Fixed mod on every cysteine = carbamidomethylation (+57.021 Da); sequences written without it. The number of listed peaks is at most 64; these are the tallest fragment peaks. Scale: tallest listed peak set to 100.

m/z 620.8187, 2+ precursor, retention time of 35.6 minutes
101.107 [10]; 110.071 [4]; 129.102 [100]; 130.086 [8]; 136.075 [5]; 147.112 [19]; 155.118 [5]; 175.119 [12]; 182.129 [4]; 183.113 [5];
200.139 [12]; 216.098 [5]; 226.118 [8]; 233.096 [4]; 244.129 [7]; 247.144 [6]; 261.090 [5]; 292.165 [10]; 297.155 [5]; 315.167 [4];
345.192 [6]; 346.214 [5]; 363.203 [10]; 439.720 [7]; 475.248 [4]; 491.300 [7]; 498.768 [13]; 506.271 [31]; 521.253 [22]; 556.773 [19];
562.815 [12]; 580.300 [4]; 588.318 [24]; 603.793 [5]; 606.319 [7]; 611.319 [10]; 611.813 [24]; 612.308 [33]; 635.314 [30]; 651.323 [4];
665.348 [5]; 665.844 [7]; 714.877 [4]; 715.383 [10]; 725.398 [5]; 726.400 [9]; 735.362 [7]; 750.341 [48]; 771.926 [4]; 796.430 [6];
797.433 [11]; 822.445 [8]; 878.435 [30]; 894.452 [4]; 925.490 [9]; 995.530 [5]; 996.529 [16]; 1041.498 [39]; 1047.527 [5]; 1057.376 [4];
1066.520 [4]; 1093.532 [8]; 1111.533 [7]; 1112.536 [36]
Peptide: KAYKDEPSFR, secure, 99%
Mods: none
Chemical formula: C56H85N15O17
Calculated mass: 1239.6248 Da
Matched intensity: 55%
Bonds covered: 7 of 9
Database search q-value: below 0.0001
Precursor neutral mass: 1239.623 Da
Fragment assignments: a1 at 101.107, Y immonium at 136.075, y1 at 175.119, b2-H2O at 182.129, b2-NH3 at 183.113, b2 at 200.139, internal YK at 292.165, b3-H2O at 345.192, b3 at 363.203, y7²⁺ at 439.720, b4 at 491.300, y4 at 506.271, y8²⁺ at 521.253, y9²⁺ at 556.773, b5-H2O at 588.318, b5 at 606.319, precursor-H2O²⁺ at 611.813, precursor-NH3²⁺ at 612.308, y5 at 635.314, b6 at 735.362, y6 at 750.341, y7 at 878.435, y8 at 1041.498, b9 at 1066.520, y9 at 1112.536
Another precursor seems to contribute: DKAQAHIEAGAK/2 at m/z 619.82, with y1 at 147.112, b2 at 244.129, b3 at 315.167, y5 at 475.248, b6 at 651.323, y7 at 725.398, y8 at 796.430, y10 at 995.530

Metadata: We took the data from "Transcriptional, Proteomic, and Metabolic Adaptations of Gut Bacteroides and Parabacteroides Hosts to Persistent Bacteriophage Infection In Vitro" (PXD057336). The enzyme used for digestion was trypsin. Instrument: Orbitrap Exploris 480; fragmentation: HCD.